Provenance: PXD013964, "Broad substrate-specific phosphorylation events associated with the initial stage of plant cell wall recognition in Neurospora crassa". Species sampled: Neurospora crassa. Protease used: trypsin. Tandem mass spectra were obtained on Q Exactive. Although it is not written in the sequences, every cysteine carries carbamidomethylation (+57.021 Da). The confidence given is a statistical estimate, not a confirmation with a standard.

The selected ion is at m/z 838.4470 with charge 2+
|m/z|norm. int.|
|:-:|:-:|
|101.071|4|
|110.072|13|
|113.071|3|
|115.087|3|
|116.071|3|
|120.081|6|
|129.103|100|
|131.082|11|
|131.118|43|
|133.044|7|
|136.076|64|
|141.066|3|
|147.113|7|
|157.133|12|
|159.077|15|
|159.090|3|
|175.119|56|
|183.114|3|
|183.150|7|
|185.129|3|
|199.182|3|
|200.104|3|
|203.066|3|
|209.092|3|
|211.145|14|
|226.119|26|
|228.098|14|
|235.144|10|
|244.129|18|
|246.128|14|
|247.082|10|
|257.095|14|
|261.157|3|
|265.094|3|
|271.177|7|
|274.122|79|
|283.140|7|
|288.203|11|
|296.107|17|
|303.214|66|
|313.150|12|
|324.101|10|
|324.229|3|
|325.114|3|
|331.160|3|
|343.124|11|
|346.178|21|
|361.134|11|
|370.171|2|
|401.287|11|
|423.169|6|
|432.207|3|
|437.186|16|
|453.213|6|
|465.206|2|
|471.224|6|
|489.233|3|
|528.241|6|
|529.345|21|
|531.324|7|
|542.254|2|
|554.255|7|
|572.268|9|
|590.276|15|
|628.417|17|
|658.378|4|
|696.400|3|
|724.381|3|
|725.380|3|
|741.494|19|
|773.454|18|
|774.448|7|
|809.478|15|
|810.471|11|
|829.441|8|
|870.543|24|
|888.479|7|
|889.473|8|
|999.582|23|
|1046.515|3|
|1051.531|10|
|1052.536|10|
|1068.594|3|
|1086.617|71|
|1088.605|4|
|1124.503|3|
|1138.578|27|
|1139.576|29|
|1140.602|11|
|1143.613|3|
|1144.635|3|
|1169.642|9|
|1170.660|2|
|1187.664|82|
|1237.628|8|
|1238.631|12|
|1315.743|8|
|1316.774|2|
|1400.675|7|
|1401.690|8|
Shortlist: {"GTSDKTSEELVQIIR": 0.99}
Mods: none; Elemental formula: C70H122N20O27; Theoretical neutral mass: 1674.8788 Da; Precursor error: +0.4 ppm; Bonds covered: 12 of 14; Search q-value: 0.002; Protein: S-adenosylmethionine synthase (eth-1, P48466); Location: 335-349; Organism: Neurospora crassa; Measured neutral mass: 1674.879 Da; Termini: one end was not made by the enzyme
Peak annotations: 175.12 = y1, 288.20 = y2, 401.29 = y3, 529.35 = y4, 628.42 = y5, 741.49 = y6, 870.54 = y7, 999.58 = y8, 1086.62 = y9, 1187.66 = y10, 1315.74 = y11, 658.38 = y11^2, 159.08 = b2, 361.13 = b4, 489.23 = b5, 590.28 = b6, 271.18 = y2-17, 1068.59 = y9-18, 1169.64 = y10-18, 141.07 = b2-18, 228.10 = b3-18, 343.12 = b4-18, 471.22 = b5-18, 572.27 = b6-18, 131.08 = a2, 829.44 = precursor-18^2, 313.15 = internal SDK-18, 331.16 = internal SDK, 432.21 = internal TSDK, 101.07 = Imm-Q